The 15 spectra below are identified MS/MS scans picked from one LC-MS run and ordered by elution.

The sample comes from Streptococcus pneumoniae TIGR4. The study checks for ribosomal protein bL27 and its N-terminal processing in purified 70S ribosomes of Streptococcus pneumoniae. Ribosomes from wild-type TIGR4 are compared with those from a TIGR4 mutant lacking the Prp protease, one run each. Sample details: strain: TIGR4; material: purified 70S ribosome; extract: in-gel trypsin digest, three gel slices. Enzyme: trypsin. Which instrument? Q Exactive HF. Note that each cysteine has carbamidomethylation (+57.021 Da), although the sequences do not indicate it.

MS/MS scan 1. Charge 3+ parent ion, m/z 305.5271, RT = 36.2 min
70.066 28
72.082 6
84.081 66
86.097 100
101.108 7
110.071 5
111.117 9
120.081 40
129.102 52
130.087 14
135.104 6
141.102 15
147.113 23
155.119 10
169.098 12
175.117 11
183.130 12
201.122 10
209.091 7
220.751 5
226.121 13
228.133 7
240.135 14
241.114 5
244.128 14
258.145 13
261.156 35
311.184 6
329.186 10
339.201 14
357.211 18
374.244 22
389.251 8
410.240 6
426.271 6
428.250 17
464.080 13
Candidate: KEVALLNK
Confidence: confident
PTMs: none | Chemical formula: C41H75N11O12 | Bonds covered: 6 of 7 | Order not shown by the fragments: K1-E2
Labelled peaks: 72.082: immonium V | 84.081: immonium K-NH3 | 86.097: immonium L/I | 101.108: a1 | 129.102: y1-H2O | 130.087: y1-NH3 | 147.113: y1 | 228.133: internal LN | 240.135: b2-H2O | 244.128: y2-NH3 | 258.145: b2 | 261.156: y2 | 339.201: b3-H2O | 357.211: b3 | 374.244: y3 | 410.240: b4-H2O | 428.250: b4

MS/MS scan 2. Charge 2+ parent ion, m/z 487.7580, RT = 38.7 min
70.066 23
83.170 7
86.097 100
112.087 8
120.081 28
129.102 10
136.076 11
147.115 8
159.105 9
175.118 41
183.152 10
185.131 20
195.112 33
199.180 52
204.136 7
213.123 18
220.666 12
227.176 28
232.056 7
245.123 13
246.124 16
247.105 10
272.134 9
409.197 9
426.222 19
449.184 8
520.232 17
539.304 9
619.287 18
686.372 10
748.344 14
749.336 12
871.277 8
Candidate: ILEVACNR
Confidence: confident
PTMs: only the fixed ones | Chemical formula: C40H71N13O13S | Bonds covered: 5 of 7 | Order not shown by the fragments: C6-N7
Labelled peaks: 86.097: immonium L/I | 112.087: immonium R-NH3 | 175.118: y1 | 199.180: a2 | 227.176: b2 | 272.134: y2-NH3 | 449.184: y3 | 520.232: y4 | 619.287: y5 | 748.344: y6

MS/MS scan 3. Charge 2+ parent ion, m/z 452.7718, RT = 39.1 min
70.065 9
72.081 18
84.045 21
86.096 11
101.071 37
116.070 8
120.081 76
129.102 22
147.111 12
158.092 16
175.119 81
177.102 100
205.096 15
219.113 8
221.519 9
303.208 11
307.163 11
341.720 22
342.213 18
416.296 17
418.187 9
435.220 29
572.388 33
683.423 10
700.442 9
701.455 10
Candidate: GFQGVIKR
Confidence: confident
PTMs: none | Chemical formula: C41H69N13O10 | Bonds covered: 5 of 7 | Order not shown by the fragments: G1-F2, G4-V5
Labelled peaks: 72.081: immonium V | 84.045: immonium Q-NH3 | 86.096: immonium L/I | 101.071: immonium Q | 120.081: immonium F | 158.092: y1-NH3 | 175.119: y1 | 177.102: a2 | 205.096: b2 | 303.208: y2 | 342.213: y6-NH3²⁺ | 416.296: y3 | 572.388: y5 | 683.423: y6-NH3 | 700.442: y6

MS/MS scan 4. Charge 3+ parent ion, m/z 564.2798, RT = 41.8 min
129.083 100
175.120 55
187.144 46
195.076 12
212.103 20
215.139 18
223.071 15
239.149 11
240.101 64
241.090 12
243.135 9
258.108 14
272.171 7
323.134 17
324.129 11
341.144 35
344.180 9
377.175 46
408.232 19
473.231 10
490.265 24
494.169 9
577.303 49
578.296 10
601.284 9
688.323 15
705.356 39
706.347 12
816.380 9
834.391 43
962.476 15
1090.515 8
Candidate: EQTLEQKEQSISDR
Confidence: confident
PTMs: none | Chemical formula: C68H115N21O29 | Bonds covered: 9 of 13 | Order not shown by the fragments: E1-Q2, T3-E5, S12-D13
Labelled peaks: 175.120: y1 | 187.144: internal TL-CO | 215.139: internal TL | 240.101: b2-H2O | 243.135: internal LE | 258.108: b2 | 341.144: b3-H2O | 344.180: y6-H2O²⁺ | 377.175: y3 | 473.231: y4-NH3 | 490.265: y4 | 577.303: y5 | 601.284: b5 | 688.323: y6-NH3 | 705.356: y6 | 816.380: y7-H2O | 834.391: y7 | 962.476: y8

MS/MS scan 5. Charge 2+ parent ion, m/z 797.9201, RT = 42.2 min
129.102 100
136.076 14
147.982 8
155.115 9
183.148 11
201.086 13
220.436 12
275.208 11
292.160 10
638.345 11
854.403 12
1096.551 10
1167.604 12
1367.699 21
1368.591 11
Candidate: KVAEAELTDEAYKK
Confidence: probable
PTMs: none | Chemical formula: C70H115N17O25 | Bonds covered: 4 of 13 | Order not shown by the fragments: K1-E4, E6-D9, E10-Y12
Labelled peaks: 129.102: y1-H2O | 136.076: immonium Y | 275.208: y2 | 638.345: y5 | 1096.551: y9 | 1167.604: y10

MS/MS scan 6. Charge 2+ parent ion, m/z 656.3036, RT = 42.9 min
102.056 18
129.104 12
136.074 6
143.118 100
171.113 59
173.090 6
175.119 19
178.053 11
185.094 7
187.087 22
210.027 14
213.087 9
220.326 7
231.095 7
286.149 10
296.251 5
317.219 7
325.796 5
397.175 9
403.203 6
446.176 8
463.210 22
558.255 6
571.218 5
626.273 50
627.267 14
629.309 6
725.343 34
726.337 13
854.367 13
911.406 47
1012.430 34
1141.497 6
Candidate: GLETGEVYCQR
Confidence: confident
PTMs: only the fixed ones | Chemical formula: C54H86N16O20S | Bonds covered: 6 of 10 | Order not shown by the fragments: G1-L2, E3-T4, G5-E6, C9-Q10
Labelled peaks: 102.056: immonium E | 136.074: immonium Y | 143.118: a2 | 171.113: b2 | 175.119: y1 | 286.149: y2-NH3 | 463.210: y3 | 626.273: y4 | 725.343: y5 | 911.406: y7 | 1141.497: y9

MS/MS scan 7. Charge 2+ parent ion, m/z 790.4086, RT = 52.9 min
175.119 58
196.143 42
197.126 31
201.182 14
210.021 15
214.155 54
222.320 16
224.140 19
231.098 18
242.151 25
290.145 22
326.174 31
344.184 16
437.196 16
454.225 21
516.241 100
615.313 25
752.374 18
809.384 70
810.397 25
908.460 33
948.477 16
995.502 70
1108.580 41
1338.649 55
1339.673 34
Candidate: QITELSVGHVPEDR
Confidence: confident
PTMs: none | Chemical formula: C67H110N20O24 | Bonds covered: 10 of 13 | Order not shown by the fragments: Q1-I2, T3-E4, P11-E12
Labelled peaks: 175.119: y1 | 214.155: a2 | 224.140: b2-H2O | 231.098: internal TE | 242.151: b2 | 290.145: y2 | 326.174: b3-NH3 | 344.184: internal ITE | 454.225: b4-H2O | 516.241: y4 | 615.313: y5 | 752.374: y6 | 809.384: y7 | 908.460: y8 | 948.477: b9-NH3 | 995.502: y9 | 1108.580: y10 | 1338.649: y12

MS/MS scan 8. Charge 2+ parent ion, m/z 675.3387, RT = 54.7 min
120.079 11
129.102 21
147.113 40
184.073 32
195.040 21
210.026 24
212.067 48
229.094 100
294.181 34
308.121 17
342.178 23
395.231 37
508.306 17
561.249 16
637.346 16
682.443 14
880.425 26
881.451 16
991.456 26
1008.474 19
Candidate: NNLQNEELTFK
Confidence: confident
PTMs: none | Chemical formula: C58H92N16O21 | Bonds covered: 8 of 10 | Order not shown by the fragments: N5-E6
Labelled peaks: 120.079: immonium F | 129.102: y1-H2O | 147.113: y1 | 212.067: b2-NH3 | 229.094: b2 | 294.181: y2 | 342.178: b3 | 395.231: y3 | 508.306: y4 | 637.346: y5 | 880.425: y7 | 991.456: y8-NH3

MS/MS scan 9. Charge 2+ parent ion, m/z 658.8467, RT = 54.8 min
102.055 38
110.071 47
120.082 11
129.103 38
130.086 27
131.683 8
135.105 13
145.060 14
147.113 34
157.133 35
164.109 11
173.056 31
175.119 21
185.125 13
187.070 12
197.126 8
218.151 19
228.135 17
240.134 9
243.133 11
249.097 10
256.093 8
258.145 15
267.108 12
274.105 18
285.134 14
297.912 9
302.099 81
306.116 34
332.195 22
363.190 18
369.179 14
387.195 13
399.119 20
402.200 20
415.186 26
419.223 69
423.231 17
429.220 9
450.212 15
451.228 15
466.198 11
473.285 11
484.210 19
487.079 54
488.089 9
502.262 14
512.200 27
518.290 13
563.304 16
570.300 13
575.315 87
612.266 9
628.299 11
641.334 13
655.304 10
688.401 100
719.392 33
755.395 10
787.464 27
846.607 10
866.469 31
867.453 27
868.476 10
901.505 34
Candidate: ALEHFGVLSSEK
Confidence: confident
PTMs: none | Chemical formula: C59H93N15O19 | Bonds covered: 7 of 11 | Order not shown by the fragments: A1-E3, G6-V7, S10-E11
Labelled peaks: 102.055: immonium E | 110.071: immonium H | 120.082: immonium F | 129.103: y1-H2O | 130.086: y1-NH3 | 147.113: y1 | 157.133: a2 | 258.145: y2-H2O | 363.190: y3 | 450.212: y4 | 451.228: b4 | 502.262: y9²⁺ | 563.304: y5 | 719.392: y7 | 866.469: y8

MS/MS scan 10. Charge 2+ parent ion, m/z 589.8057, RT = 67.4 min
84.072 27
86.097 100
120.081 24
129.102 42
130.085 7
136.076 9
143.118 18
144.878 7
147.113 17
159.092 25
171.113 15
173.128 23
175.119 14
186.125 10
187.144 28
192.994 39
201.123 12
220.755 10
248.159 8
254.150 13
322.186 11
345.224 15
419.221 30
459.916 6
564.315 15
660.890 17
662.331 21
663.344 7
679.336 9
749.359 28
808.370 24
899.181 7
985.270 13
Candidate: GLTVEDIEFR
Confidence: confident
PTMs: none | Chemical formula: C52H83N13O18 | Bonds covered: 6 of 9 | Order not shown by the fragments: G1-L2, T3-V4, I7-E8
Labelled peaks: 86.097: immonium L/I | 120.081: immonium F | 143.118: a2 | 171.113: b2 | 175.119: y1 | 254.150: b3-H2O | 322.186: y2 | 564.315: y4 | 679.336: y5 | 808.370: y6

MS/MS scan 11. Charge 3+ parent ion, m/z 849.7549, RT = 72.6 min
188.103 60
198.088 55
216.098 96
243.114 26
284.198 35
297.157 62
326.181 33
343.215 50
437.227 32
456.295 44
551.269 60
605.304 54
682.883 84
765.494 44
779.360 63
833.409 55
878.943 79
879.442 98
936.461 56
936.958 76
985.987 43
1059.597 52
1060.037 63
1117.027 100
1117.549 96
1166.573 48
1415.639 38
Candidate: NTVDFVDNYDANEREPLVLPAR
Confidence: probable
PTMs: none | Chemical formula: C111H171N31O38 | Bonds covered: 9 of 21 | Order not shown by the fragments: N1-T2, D4-F5, N8-D10, A11-E15, P16-V18, P20-R22
Labelled peaks: 188.103: a2 | 198.088: b2-H2O | 216.098: b2 | 297.157: b3-H2O | 326.181: y3-NH3 | 343.215: y3 | 456.295: y4 | 682.883: y12²⁺ | 765.494: y7 | 878.943: y15²⁺ | 879.442: y15²⁺ isotope | 936.461: y16²⁺ | 936.958: y16²⁺ isotope | 985.987: y17²⁺ | 1117.027: y19²⁺ | 1166.573: y20²⁺

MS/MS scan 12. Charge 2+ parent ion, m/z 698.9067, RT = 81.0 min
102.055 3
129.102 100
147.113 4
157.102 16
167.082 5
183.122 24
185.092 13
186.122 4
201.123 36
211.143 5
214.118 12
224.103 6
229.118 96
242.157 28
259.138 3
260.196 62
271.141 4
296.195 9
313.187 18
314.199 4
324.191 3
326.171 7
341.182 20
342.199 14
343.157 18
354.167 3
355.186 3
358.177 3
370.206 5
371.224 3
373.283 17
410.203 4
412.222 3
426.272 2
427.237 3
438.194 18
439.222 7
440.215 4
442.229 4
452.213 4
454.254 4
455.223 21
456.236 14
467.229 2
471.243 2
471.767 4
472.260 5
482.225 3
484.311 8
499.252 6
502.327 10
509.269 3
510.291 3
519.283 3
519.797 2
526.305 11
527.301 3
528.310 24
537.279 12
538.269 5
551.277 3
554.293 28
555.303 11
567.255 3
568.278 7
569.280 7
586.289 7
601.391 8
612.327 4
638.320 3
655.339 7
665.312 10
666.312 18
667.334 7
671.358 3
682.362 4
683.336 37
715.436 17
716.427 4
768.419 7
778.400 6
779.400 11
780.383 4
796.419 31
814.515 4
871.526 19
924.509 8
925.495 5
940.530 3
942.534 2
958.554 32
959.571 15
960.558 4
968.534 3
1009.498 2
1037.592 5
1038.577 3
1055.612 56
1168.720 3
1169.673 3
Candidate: LDLPSGVNVEIKL
Confidence: confident
PTMs: none | Chemical formula: C63H109N15O20 | Bonds covered: 10 of 12 | Order not shown by the fragments: L1-D2, K12-L13
Labelled peaks: 102.055: immonium E | 167.082: internal PS-H2O | 185.092: internal PS | 186.122: internal VN-CO | 201.123: a2 | 211.143: internal LP | 214.118: internal VN | 229.118: b2 | 260.196: y2 | 271.141: internal GVN | 313.187: internal VNV | 324.191: b3-H2O | 326.171: internal DLP | 341.182: internal PSGV | 342.199: b3 | 370.206: internal GVNV | 373.283: y3 | 442.229: internal VNVE | 455.223: internal PSGVN | 484.311: y4-H2O | 502.327: y4 | 519.797: y10-NH3²⁺ | 528.310: y10²⁺ | 554.293: internal PSGVNV | 601.391: y5 | 715.436: y6 | 778.400: b8-H2O | 779.400: b8-NH3 | 796.419: b8 | 814.515: y7 | 871.526: y8 | 940.530: y9-H2O | 958.554: y9 | 1037.592: y10-H2O | 1038.577: y10-NH3 | 1055.612: y10

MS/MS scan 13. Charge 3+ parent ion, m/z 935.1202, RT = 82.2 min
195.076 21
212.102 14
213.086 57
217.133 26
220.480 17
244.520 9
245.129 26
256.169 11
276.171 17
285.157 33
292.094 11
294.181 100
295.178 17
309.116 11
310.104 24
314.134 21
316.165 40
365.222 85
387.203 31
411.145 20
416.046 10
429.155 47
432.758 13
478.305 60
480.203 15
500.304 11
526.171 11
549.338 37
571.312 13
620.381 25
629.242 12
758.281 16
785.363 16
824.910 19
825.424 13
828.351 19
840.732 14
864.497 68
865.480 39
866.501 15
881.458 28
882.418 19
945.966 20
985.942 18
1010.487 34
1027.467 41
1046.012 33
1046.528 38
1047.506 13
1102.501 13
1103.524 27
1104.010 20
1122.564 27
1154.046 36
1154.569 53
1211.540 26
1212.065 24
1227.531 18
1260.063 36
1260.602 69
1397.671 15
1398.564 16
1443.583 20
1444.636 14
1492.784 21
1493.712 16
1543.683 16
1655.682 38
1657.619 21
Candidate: GINPDTDAEEIRPASDEEPFAALAFK
Confidence: confident
PTMs: none | Chemical formula: C123H187N31O44 | Bonds covered: 15 of 25 | Order not shown by the fragments: G1-N3, P4-D5, R12-D16, P19-F20, F25-K26
Labelled peaks: 276.171: y2-H2O | 285.157: b3 | 294.181: y2 | 314.134: internal PDT | 316.165: internal PFA | 365.222: y3 | 387.203: internal PFAA | 432.758: y8²⁺ | 478.305: y4 | 480.203: b5-NH3 | 549.338: y5 | 620.381: y6 | 629.242: internal PDTDAE | 824.910: y15²⁺ | 864.497: y8 | 881.458: y16²⁺ | 945.966: y17²⁺ | 1010.487: y18²⁺ | 1046.012: y19²⁺ | 1103.524: y20²⁺ | 1122.564: y10 | 1154.046: y21²⁺ | 1211.540: b23-NH3²⁺

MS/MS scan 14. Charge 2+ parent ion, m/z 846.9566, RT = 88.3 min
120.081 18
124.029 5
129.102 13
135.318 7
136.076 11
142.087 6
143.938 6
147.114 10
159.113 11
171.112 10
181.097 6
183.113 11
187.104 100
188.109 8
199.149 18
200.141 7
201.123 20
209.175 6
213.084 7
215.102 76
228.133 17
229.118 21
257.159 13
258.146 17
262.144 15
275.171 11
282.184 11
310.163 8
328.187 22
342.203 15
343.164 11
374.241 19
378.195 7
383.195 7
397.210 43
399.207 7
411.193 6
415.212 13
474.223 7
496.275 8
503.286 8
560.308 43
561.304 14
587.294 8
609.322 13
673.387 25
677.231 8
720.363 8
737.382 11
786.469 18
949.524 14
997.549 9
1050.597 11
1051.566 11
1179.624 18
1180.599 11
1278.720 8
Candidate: DVLSVETYLLGEVQK
Confidence: confident
PTMs: none | Chemical formula: C76H125N17O26 | Bonds covered: 13 of 14 | Order not shown by the fragments: D1-V2
Labelled peaks: 129.102: y1-H2O | 136.076: immonium Y | 147.114: y1 | 171.112: internal LG | 183.113: internal LS-H2O | 200.141: internal VQ-CO | 201.123: internal LS | 215.102: b2 | 228.133: internal VQ | 229.118: internal VE | 257.159: y2-H2O | 258.146: y2-NH3 | 275.171: y2 | 328.187: b3 | 374.241: y3 | 397.210: b4-H2O | 415.212: b4 | 496.275: b5-H2O | 503.286: y4 | 560.308: y5 | 673.387: y6 | 786.469: y7 | 949.524: y8 | 1050.597: y9 | 1179.624: y10

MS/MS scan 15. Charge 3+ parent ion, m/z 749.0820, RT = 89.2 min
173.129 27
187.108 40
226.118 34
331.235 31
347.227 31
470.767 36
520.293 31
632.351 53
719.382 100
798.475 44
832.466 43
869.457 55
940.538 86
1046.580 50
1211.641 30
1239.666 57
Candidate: VSGITNLSLNSIDVLSGLDTVK
Confidence: probable
PTMs: none | Chemical formula: C97H169N25O35 | Bonds covered: 6 of 21 | Order not shown by the fragments: V1-S2, G3-I12, D13-V14, G17-D19, T20-K22
Labelled peaks: 187.108: b2 | 226.118: b3-H2O | 347.227: y3 | 632.351: y6 | 719.382: y7 | 832.466: y8 | 1046.580: y10